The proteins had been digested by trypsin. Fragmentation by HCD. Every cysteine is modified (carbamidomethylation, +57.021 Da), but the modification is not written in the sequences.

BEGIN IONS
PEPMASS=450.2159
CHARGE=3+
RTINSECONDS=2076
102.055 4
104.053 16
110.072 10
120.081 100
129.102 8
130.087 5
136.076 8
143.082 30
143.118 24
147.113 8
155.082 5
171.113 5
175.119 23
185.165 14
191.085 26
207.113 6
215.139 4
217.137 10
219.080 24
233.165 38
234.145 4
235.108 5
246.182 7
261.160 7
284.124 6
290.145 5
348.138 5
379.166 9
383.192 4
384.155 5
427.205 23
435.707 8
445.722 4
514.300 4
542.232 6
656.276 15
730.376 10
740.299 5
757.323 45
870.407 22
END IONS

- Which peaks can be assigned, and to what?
  175.119 (y1), 290.145 (y2), 427.205 (y3), 542.232 (y4), 656.276 (y5), 757.323 (y6), 379.166 (y6^2), 870.407 (y7), 435.707 (y7^2), 261.160 (b2), 740.299 (y6-NH3), 233.165 (a2), 191.085 (internal SM-CO), 207.113 (internal FS-CO), 215.139 (internal IT), 219.080 (internal SM), 235.108 (internal FS), 104.053 (M immonium), 110.072 (H immonium), 120.081 (F immonium)

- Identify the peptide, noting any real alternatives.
  LFSMITNDHDR
Estimated probability: 99%